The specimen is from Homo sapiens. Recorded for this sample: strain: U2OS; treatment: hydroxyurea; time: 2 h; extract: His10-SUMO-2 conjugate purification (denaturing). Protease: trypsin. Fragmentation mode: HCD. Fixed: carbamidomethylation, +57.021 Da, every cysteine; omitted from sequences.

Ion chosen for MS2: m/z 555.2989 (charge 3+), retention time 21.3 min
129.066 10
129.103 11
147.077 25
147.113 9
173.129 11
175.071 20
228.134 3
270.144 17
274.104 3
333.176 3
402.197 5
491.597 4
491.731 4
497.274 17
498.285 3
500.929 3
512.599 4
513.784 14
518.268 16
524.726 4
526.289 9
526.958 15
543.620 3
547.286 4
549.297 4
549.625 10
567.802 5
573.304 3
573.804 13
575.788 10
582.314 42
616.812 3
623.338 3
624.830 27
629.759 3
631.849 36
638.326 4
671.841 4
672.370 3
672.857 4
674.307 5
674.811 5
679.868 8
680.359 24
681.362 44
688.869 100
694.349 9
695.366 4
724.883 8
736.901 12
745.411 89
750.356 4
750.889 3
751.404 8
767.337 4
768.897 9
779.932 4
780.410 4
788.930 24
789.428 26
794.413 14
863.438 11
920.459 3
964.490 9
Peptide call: SSLNVHMRLHRGEK
Confidence: 99%
Modified residues: none; Theoretical neutral mass: 1662.8736 Da; Precursor mass error: +0.7 ppm; Intensity explained: 65%; Bonds covered: 8 of 13; Protein: Zinc finger and BTB domain-containing protein 20 (ZBTB20, Q9HC78); Measured neutral mass: 1662.875 Da
Assignments: 147.11 (y1); 333.18 (y3); 513.78 (y8(2+)); 582.31 (y9(2+)); 631.85 (y10(2+)); 688.87 (y11(2+)); 745.41 (y12(2+)); 497.27 (y12(3+)); 788.93 (y13(2+)); 526.29 (y13(3+)); 175.07 (b2); 402.20 (b4); 638.33 (b6); 129.10 (y1-18); 573.30 (y9-18(2+)); 573.80 (y9-17(2+)); 623.34 (y10-17(2+)); 679.87 (y11-18(2+)); 680.36 (y11-17(2+)); 736.90 (y12-17(2+)); 780.41 (y13-17(2+)); 270.14 (b3-18); 147.08 (a2); 549.30 (prec-18(3+)); 549.63 (prec-17(3+)); 228.13 (internal-LN); 789.43 (y13(2+) 13C)